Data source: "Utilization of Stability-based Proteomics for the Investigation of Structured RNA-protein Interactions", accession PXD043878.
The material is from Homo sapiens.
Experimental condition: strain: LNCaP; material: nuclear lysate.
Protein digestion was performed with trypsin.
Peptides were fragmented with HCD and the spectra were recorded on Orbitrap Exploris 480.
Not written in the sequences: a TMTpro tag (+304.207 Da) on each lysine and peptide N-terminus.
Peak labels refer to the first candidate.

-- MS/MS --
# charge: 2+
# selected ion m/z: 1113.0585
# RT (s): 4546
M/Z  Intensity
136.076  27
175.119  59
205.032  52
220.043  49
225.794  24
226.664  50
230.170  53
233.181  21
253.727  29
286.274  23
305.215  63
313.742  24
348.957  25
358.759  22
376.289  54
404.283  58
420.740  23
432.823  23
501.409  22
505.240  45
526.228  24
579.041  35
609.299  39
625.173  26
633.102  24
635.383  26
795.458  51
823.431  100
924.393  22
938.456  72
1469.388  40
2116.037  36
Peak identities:
175.119,y_1 +R
609.299,y_5
823.431,y_7 +TI
938.456,y_8 +D
404.283,b_1 +V
795.458,b_4 +LYD
505.240,y_4-NH3
376.289,a_1
136.076,Y immonium
305.215,whole tag
Sequences that fit:
- VLYDFVMDDTISPYSR [very likely, 90%]
PTMs: only the fixed ones
Elemental formula: C95[13C]7H154N20[15N]2O31S
Calculated monoisotopic mass: 2224.1047 Da
Intensity explained: 46%
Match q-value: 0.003
Organism: Homo sapiens
Precursor neutral mass: 2224.102 Da